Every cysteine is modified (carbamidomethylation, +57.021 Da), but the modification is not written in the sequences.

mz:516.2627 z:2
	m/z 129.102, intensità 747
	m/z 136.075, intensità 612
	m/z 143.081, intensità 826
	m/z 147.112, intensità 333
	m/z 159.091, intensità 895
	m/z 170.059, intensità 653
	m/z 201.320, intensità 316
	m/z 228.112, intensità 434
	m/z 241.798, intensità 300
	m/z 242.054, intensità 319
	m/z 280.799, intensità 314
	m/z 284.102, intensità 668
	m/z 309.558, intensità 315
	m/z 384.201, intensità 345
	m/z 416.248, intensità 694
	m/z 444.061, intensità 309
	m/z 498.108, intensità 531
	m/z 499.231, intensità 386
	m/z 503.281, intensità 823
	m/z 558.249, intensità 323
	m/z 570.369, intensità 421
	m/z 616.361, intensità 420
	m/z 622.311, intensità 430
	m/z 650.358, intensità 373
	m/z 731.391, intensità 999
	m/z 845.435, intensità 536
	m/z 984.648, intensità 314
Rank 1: WNDLSPTAK (confidence 99%)
Modifications: none
Theoretical neutral mass: 1030.5084 Da
Share of listed intensity explained: 45%
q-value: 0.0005
Protein: DUF5652 domain-containing protein (MSMEI_1160, I7G386)
Residues: 5-13
Precursor neutral mass: 1030.511 Da
Order not shown by the fragments: P6-A8
Fragment assignments:
147.112  y1
416.248  y4
503.281  y5
616.361  y6
731.391  y7
845.435  y8
129.102  y1-18
284.102  b2-17
159.091  imm(W)

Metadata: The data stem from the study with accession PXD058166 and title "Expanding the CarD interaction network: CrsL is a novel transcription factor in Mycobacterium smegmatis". In terms of species, the sample is from Mycolicibacterium smegmatis. Recorded for this sample: material: cells; genotype: ApeB-FLAG; treatment: anhydrotetracycline induction; dose: 10 ng/mL anhydrotetracycline; time: stationary phase (24 h); medium: Middlebrook 7H9 with 0.2% glycerol and 0.05% Tween 80; extract: anti-FLAG immunoprecipitation eluate. The digesting enzyme was trypsin. Fragment spectra were generated by HCD and measured on Orbitrap Fusion Lumos.